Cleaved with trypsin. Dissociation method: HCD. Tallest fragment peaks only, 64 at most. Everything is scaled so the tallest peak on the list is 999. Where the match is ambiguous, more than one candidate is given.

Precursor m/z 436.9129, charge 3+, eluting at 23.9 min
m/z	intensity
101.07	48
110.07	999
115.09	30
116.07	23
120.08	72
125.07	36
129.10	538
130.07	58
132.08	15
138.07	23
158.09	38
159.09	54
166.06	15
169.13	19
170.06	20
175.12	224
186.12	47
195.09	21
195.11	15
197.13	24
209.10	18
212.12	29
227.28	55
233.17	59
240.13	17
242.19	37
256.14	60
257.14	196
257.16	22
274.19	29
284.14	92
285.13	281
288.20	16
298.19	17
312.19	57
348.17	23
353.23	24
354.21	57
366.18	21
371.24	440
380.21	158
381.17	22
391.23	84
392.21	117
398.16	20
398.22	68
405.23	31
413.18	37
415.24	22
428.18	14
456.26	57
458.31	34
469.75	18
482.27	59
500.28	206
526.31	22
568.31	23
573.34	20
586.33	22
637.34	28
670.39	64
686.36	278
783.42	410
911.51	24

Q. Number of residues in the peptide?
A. Peptide length = 10 residues.

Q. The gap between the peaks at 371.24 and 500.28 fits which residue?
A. Observed difference: 129.04. Matching residue: glutamate (E). Residue mass: 129.04.

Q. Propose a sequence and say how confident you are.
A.
1. HFLKPWEPVR	high

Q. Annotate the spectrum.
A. 110.07 -> H immonium, 120.08 -> F immonium, 158.09 -> y1-NH3, 159.09 -> W immonium, 169.13 -> internal PV-CO, 175.12 -> y1, 186.12 -> y3++, 197.13 -> internal PV, 242.19 -> internal LK, 256.14 -> internal PW-CO, 257.14 -> a2, 257.16 -> y2-NH3, 274.19 -> y2, 284.14 -> internal PW, 285.13 -> b2, 312.19 -> b5++, 353.23 -> y3-H2O, 354.21 -> y3-NH3, 371.24 -> y3, 380.21 -> b3-H2O, 392.21 -> y6++, 398.22 -> b3, 405.23 -> b6++, 413.18 -> internal PWE, 456.26 -> y7++, 469.75 -> b7++, 482.27 -> y4-H2O, 500.28 -> y4, 526.31 -> b4, 586.33 -> y9++, 686.36 -> y5, 783.42 -> y6, 911.51 -> y7

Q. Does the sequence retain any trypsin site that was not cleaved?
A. There are none.

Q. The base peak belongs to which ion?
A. m/z 110.07 represents H immonium, namely the immonium ion of histidine.

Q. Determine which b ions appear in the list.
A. b2, b3, b4, b5, b6 and b7.

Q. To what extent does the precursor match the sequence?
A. That is an error of +2.3 ppm, since the calculated m/z is 436.9119.